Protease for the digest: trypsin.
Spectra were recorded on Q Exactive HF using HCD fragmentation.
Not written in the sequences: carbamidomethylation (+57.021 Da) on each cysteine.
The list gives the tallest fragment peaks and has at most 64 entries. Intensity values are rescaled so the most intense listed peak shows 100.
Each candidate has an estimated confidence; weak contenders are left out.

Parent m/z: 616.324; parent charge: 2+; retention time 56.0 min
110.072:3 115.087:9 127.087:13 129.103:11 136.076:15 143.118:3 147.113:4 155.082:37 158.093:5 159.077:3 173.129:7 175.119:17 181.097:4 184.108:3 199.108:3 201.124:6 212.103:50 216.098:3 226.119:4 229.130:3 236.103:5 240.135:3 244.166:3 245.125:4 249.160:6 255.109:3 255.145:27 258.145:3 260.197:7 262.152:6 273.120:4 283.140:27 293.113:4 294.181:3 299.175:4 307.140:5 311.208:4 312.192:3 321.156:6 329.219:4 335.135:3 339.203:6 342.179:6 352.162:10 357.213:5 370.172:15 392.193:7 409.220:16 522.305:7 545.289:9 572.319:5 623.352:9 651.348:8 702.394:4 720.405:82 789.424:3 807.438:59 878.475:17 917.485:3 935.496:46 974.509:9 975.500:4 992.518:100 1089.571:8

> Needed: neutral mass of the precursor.
1230.633 Da [(m/z − 1.00728) × 2].

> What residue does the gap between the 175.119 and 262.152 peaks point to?
A gap of 87.033 fits serine (S), residue mass 87.032.

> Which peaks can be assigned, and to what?
175.119 y1 +R, 262.152 y2 +S, 409.220 y3 +F, 522.305 y4 +I, 623.352 y5 +T, 720.405 y6 +P, 807.438 y7 +S, 878.475 y8 +A, 935.496 y9 +G, 992.518 y10 +G, 1089.571 y11 +P, 545.289 y11^2+, 240.135 b3 +AAP, 158.093 y1-NH3, 245.125 y2-NH3, 392.193 y3-NH3, 702.394 y6-H2O, 789.424 y7-H2O, 917.485 y9-H2O, 974.509 y10-H2O, 975.500 y10-NH3, 115.087 a2, 127.087 internal-PG-CO, 155.082 internal-PG, 159.077 internal-AS, 181.097 internal-PT-H2O, 199.108 internal-PT, 212.103 internal-PGG, 216.098 internal-GAS, 226.119 internal-APG, 273.120 internal-GGAS, 283.140 internal-APGG, 294.181 internal-PTI-H2O, 312.192 internal-PTI, 370.172 internal-PGGAS

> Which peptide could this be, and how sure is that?
- AAPGGASPTIFSR (confident, 99%)

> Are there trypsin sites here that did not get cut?
Missed sites: 0.